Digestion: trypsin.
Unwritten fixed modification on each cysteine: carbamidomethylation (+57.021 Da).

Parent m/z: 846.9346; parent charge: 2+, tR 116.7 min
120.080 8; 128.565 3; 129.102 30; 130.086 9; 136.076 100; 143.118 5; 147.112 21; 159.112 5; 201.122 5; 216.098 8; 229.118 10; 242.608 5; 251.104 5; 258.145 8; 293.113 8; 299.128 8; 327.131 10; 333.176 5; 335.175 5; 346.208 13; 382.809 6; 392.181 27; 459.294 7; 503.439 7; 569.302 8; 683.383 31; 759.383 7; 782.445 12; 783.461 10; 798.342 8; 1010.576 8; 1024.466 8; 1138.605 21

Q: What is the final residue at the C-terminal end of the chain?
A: K, lysine.

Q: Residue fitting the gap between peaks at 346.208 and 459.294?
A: Delta = 113.086; match: leucine or isoleucine (L/I) (residue mass 113.084).

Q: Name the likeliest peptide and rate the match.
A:
- IDYYENLVSHIAQK: 99%

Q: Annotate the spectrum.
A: y1-H2O 129.102 | y1-NH3 130.086 | Y immonium 136.076 | y1 147.112 | a2 201.122 | b2 229.118 | y2-NH3 258.145 | internal YE 293.113 | internal YY 327.131 | y3 346.208 | b3 392.181 | y4 459.294 | y6 683.383 | y7 782.445

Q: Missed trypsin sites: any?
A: No.